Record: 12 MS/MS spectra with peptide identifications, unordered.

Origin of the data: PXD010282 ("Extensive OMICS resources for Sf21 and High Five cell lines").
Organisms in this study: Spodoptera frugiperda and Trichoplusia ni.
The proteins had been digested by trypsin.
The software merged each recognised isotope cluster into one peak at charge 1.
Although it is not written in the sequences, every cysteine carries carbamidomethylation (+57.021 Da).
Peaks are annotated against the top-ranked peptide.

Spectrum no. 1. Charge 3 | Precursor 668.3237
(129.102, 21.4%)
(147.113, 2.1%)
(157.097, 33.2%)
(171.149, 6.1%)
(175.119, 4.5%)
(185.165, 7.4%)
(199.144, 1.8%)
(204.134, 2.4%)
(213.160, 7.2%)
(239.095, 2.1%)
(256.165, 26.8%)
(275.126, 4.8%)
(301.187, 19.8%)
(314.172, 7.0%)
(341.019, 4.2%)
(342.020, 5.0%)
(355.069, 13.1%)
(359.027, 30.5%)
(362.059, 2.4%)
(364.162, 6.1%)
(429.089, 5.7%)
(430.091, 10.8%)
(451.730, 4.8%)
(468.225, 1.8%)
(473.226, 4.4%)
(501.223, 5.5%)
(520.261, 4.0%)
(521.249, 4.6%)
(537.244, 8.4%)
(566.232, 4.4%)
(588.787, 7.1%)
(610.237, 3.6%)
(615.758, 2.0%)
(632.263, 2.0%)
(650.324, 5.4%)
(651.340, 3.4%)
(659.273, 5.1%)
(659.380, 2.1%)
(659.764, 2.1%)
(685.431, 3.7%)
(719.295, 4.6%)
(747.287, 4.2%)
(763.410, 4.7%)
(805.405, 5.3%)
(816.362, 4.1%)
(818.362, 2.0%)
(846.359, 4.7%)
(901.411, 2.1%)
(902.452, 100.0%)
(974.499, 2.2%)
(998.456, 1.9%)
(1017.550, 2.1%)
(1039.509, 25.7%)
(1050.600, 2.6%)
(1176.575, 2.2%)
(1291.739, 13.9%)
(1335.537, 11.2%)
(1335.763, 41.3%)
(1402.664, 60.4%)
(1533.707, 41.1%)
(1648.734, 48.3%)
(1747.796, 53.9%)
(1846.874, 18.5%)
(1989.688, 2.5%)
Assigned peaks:
a1: 129.102
b1: 157.097
internal VV-28: 171.149
y1: 175.119
internal VV: 199.144
b2: 256.165
internal HH: 275.126
internal VVD: 314.172
internal PEH: 364.162
y9^2: 451.730
internal PEHH: 501.223
y10^2: 520.261
y5: 521.249
y11^2: 588.787
y8: 805.405
y15-17^2: 816.362
y9: 902.452
y10: 1039.509
y11: 1176.575
y13: 1402.664
y14: 1533.707
y15: 1648.734
y16: 1747.796
y17: 1846.874
What it could be:
#1 (+43.01)-LVVDMPEHHPGNLGGTMR 85%
Precursor error: -1.0 ppm
Matched intensity: 66%
Bonds covered: 11 of 17

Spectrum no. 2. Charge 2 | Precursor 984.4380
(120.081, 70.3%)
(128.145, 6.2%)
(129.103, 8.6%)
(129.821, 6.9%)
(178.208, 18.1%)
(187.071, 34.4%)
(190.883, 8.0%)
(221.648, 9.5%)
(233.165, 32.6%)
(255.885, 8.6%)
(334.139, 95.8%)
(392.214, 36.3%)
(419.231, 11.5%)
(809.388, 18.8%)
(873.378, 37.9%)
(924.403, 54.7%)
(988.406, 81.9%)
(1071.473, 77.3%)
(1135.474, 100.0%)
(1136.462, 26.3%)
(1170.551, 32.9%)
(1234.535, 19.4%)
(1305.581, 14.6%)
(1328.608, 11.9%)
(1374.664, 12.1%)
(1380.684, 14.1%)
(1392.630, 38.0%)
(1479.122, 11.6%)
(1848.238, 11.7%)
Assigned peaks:
immonium F: 120.081
y1-18: 129.103
b2: 187.071
b3: 334.139
y4: 392.214
y8: 873.378
y9-64: 924.403
y9: 988.406
y10-64: 1071.473
y10: 1135.474
y11-64: 1170.551
y11: 1234.535
y12: 1305.581
y13-64: 1328.608
What it could be:
#1 GEFIESAVFN(+0.98)GNM(+15.99)YGTSK 99%
Precursor error: -0.2 ppm
Matched intensity: 74%
Bonds covered: 8 of 17

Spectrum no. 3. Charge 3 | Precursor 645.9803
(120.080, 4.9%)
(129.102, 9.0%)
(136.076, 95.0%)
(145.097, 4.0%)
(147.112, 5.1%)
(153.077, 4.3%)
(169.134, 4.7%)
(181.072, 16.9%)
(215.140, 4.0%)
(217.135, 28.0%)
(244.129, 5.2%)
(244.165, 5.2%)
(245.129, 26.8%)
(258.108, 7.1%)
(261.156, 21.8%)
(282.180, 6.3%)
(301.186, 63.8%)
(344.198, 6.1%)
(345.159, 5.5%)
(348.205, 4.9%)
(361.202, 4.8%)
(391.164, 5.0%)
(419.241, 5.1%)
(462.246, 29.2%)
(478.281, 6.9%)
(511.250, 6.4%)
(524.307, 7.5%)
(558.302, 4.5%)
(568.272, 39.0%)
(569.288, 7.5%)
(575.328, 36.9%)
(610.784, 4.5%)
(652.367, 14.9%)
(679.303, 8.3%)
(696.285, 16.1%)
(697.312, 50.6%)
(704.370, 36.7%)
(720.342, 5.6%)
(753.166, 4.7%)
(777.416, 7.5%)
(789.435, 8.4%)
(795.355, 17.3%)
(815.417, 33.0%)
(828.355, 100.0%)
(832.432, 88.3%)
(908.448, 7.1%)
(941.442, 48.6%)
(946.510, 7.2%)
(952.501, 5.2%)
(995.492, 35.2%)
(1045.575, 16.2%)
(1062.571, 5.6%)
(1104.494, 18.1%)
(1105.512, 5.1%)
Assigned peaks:
y1-18: 129.102
immonium Y: 136.076
y1: 147.112
a1: 153.077
b1: 181.072
internal LM-28: 217.135
y2-17: 244.129
internal LM: 245.129
internal EQ: 258.108
y2: 261.156
internal PLA: 282.180
b4: 462.246
y4: 511.250
internal PLALE: 524.307
y5: 568.272
b5: 575.328
internal PLALEQ: 652.367
y6-18: 679.303
y6: 697.312
b6: 704.370
y7: 828.355
b7: 832.432
y8: 941.442
b8: 995.492
y9: 1104.494
What it could be:
#1 (+43.01)-HPLALEQYLMEGSYNK 85%
Precursor error: -0.3 ppm
Matched intensity: 73%
Bonds covered: 12 of 15

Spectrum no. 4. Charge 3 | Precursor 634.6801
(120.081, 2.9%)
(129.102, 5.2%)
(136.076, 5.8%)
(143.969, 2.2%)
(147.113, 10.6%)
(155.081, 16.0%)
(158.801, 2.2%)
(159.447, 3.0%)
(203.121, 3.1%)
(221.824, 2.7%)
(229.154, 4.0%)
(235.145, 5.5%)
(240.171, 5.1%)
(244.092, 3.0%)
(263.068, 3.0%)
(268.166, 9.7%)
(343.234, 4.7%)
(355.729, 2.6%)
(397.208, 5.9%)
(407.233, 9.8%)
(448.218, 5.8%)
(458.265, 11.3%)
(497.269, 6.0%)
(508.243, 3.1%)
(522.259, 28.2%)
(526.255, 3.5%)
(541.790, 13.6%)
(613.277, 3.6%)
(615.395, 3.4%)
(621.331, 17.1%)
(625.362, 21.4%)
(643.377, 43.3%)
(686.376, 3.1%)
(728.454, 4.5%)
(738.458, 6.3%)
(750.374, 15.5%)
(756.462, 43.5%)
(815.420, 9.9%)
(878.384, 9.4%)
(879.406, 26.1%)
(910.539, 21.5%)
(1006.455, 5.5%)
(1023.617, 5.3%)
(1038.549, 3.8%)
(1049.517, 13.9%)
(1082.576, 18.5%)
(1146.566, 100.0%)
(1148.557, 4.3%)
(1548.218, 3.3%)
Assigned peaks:
y1-18: 129.102
y1: 147.113
internal PG: 155.081
internal N(+0.98)M(+15.99): 263.068
internal IPG: 268.166
y3-64: 343.234
internal PGIE: 397.208
y3: 407.233
y4: 522.259
internal PGIEE: 526.255
y5: 621.331
b6-18: 625.362
b6: 643.377
y6-64: 686.376
b7-18: 738.458
y6: 750.374
b7: 756.462
y7: 879.406
b9: 910.539
b10: 1023.617
y9: 1049.517
y10-64: 1082.576
y10: 1146.566
What it could be:
#1 KLSVNTIPGIEEVN(+0.98)M(+15.99)IK 99%
Precursor error: +0.3 ppm
Matched intensity: 77%
Bonds covered: 10 of 16

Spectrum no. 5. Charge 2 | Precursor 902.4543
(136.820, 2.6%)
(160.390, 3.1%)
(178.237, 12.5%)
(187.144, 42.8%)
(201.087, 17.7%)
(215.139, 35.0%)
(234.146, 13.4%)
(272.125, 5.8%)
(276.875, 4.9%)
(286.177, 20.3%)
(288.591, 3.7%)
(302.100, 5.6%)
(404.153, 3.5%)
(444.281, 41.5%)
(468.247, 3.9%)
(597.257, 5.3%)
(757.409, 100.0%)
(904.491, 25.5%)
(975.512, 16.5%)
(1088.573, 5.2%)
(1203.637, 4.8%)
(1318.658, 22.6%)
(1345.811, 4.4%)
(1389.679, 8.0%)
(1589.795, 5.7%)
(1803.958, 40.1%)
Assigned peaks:
a2: 187.144
internal AE: 201.087
b2: 215.139
y2: 234.146
internal AEA: 272.125
b3: 286.177
internal AN(+0.98)D: 302.100
y4: 444.281
b5-18: 468.247
y7: 757.409
y8: 904.491
y9: 975.512
y11: 1203.637
y12: 1318.658
y13: 1389.679
y15: 1589.795
What it could be:
#1 TLAEAN(+0.98)DLAFPSEPLSK 99%
Precursor error: +0.1 ppm
Matched intensity: 81%
Bonds covered: 10 of 16

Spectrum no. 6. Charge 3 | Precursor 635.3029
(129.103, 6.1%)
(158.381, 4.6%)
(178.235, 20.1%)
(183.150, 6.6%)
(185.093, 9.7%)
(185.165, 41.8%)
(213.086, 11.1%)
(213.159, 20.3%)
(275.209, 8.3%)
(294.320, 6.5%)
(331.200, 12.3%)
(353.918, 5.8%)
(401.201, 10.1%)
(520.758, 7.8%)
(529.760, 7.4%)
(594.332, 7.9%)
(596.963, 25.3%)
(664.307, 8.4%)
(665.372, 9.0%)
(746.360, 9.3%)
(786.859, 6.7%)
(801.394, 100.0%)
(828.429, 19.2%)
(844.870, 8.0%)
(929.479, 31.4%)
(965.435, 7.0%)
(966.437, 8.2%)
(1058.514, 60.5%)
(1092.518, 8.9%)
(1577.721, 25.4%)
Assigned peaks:
y1-18: 129.103
a2: 185.093
b2: 213.086
y3: 331.200
y7^2: 401.201
b6: 664.307
b14^2: 786.859
y7: 801.394
b9: 965.435
b9 isotope: 966.437
y10: 1092.518
y14: 1577.721
What it could be:
#1 DPLSHNFPGHPMNQPSK isolated at M+1 90%
Matched intensity: 42%
Bonds covered: 7 of 16

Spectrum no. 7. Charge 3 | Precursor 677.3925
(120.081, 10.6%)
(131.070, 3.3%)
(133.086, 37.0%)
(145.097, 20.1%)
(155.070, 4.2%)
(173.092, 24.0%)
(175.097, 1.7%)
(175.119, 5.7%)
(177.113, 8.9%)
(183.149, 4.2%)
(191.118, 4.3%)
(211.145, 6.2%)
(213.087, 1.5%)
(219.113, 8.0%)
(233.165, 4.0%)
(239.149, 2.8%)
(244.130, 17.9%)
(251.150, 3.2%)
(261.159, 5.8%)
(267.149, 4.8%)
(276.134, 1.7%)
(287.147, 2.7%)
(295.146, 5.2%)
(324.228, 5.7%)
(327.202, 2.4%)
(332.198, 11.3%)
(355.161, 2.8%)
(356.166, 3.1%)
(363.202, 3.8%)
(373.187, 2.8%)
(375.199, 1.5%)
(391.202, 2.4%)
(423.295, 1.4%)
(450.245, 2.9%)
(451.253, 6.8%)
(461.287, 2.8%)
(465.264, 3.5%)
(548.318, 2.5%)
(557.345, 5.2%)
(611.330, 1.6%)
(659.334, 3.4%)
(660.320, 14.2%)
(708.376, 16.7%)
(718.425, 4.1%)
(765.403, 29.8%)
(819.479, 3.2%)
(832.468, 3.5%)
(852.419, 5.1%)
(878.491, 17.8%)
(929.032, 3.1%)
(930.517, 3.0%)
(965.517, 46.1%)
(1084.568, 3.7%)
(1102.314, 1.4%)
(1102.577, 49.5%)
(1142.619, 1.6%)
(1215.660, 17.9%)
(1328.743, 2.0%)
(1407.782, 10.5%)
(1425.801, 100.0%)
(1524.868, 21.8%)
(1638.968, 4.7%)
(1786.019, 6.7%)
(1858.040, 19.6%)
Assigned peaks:
immonium F: 120.081
a2: 145.097
b2: 173.092
y1: 175.119
internal PI-28: 183.149
internal AF-28: 191.118
internal PI: 211.145
internal AF: 219.113
internal FL-28: 233.165
b3: 244.130
internal LH: 251.150
internal FL: 261.159
internal PIL: 324.228
internal AFL: 332.198
a4: 363.202
b4-18: 373.187
b4: 391.202
internal LVPI: 423.295
internal PILH: 461.287
internal PILHS: 548.318
y6: 611.330
y7: 708.376
y8: 765.403
y16^2: 819.479
y9: 878.491
y10: 965.517
y11-18: 1084.568
y11: 1102.577
y12: 1215.660
y13: 1328.743
y14-18: 1407.782
y14: 1425.801
y15: 1524.868
What it could be:
#1 TAAFLVPILHSLGPPQGGPR isolated at M+2 90%
Matched intensity: 73%
Bonds covered: 14 of 19

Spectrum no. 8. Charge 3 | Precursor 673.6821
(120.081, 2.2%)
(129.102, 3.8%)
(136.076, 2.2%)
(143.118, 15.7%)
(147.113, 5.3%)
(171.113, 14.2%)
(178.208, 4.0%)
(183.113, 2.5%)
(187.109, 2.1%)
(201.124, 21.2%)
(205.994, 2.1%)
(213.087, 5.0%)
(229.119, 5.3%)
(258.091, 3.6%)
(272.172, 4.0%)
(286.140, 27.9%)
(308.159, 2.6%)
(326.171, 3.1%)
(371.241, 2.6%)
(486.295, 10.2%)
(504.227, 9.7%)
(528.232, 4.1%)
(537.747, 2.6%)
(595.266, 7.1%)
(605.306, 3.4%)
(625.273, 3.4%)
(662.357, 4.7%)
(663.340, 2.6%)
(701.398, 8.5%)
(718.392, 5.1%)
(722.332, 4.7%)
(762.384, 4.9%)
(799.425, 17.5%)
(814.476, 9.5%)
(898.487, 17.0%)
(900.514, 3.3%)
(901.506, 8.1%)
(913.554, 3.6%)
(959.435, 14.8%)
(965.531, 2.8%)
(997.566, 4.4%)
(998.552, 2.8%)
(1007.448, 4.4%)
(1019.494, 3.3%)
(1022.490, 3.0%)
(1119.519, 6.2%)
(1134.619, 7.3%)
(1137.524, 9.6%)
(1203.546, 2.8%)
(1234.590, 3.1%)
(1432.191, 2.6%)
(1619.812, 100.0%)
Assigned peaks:
immonium Y: 136.076
a2: 143.118
b2: 171.113
internal LD-28: 201.124
internal LD: 229.119
internal PC: 258.091
y2: 272.172
b3: 286.140
internal DIP: 326.171
y3: 371.241
y5: 662.357
internal PCVEHV: 722.332
y6: 799.425
y7: 898.487
y8: 997.566
y9: 1134.619
y13: 1619.812
What it could be:
#1 GLDIPCVEHVVHYQVPR isolated at M+1 99%
Matched intensity: 60%
Bonds covered: 10 of 16

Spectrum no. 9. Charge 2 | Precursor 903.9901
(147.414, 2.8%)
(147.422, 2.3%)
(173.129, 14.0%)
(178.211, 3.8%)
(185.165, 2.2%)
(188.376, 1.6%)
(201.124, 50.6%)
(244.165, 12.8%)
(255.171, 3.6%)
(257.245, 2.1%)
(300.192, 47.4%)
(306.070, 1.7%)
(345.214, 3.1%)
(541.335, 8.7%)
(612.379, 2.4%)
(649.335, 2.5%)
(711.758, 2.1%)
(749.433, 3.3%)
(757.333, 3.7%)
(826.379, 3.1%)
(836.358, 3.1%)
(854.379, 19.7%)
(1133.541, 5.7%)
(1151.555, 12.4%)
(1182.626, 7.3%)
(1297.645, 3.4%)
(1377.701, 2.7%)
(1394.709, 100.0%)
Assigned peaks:
a2: 173.129
b2: 201.124
y2: 244.165
b3: 300.192
y3: 345.214
y5: 541.335
y6: 612.379
y12^2: 649.335
y7: 749.433
y11: 1182.626
y12: 1297.645
y13: 1394.709
What it could be:
#1 TVVLPN(+0.98)GVYNHAPVTPK 90%
Precursor error: -1.1 ppm
Matched intensity: 78%
Bonds covered: 10 of 16

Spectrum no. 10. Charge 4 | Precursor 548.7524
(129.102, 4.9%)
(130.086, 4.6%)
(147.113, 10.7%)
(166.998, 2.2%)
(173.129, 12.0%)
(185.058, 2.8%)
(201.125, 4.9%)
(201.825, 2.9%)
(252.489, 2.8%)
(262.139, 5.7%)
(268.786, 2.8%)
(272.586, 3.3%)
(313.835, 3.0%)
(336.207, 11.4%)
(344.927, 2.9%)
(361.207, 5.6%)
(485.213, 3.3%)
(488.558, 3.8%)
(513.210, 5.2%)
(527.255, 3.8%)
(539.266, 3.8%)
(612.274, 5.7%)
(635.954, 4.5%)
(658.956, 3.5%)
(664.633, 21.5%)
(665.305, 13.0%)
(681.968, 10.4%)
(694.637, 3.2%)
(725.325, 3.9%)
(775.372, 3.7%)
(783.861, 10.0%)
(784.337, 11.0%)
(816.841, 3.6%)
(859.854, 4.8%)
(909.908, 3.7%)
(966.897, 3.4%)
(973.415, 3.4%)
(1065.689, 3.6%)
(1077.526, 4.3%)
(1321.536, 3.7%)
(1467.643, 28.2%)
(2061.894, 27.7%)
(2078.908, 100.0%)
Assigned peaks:
y1-18: 129.102
y1-17: 130.086
y1: 147.113
a2: 173.129
b2: 201.125
y2: 262.139
y3: 361.207
y10^2: 539.266
y19^3: 664.633
y14-18^2: 725.325
y15^2: 783.861
y10: 1077.526
y14: 1467.643
y20-17: 2061.894
y20: 2078.908
What it could be:
#1 ISSSNHVGN(+0.98)SMSSQNKGDVDK 85%
Precursor error: -0.3 ppm
Matched intensity: 65%
Bonds covered: 8 of 20

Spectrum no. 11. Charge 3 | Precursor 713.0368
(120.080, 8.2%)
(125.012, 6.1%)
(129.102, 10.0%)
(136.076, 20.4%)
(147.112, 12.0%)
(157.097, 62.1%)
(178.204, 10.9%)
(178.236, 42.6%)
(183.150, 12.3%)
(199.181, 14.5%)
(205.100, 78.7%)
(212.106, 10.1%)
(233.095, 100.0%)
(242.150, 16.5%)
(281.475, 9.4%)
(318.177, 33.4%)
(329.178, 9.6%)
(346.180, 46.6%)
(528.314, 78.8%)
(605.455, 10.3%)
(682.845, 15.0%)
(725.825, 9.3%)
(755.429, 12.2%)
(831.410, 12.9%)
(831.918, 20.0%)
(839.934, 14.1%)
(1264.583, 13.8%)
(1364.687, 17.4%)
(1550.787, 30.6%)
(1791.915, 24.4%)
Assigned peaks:
y1-18: 129.102
y1: 147.112
a2: 205.100
b2: 233.095
internal LQ: 242.150
y3: 318.177
b3: 346.180
y5: 528.314
y12^2: 682.845
y7: 755.429
y15-17^2: 831.410
y15-17^2 isotope: 831.918
y15^2: 839.934
y12: 1364.687
y14: 1550.787
y16: 1791.915
What it could be:
#1 TMILQSVDLEDHNLPIGNK 99%
Precursor error: +0.0 ppm
Matched intensity: 69%
Bonds covered: 9 of 18
Cleavage: one end was not made by the enzyme

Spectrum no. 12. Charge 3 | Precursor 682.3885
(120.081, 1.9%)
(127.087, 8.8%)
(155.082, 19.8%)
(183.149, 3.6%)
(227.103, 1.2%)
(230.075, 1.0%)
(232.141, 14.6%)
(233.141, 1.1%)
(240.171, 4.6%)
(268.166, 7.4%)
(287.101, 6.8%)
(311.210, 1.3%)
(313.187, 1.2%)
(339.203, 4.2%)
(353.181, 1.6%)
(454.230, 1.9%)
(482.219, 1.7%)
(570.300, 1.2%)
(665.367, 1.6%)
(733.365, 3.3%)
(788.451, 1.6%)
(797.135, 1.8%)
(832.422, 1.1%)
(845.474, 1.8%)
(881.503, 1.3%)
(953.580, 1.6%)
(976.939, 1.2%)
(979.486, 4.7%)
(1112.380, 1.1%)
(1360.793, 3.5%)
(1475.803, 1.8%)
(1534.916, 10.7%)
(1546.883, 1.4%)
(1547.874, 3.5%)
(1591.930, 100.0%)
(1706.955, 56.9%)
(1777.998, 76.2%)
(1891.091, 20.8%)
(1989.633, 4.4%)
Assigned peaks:
a2: 127.087
b2: 155.082
y2: 232.141
a3: 240.171
b3: 268.166
a4: 311.210
b4: 339.203
b5: 454.230
b9-17: 832.422
y16-17^2: 845.474
y9: 953.580
y14: 1534.916
y15: 1591.930
y16: 1706.955
y17: 1777.998
y18: 1891.091
What it could be:
#1 GPIAN(+0.98)GPLQSRPLVALLDGR 90%
Precursor error: +0.4 ppm
Matched intensity: 86%
Bonds covered: 7 of 19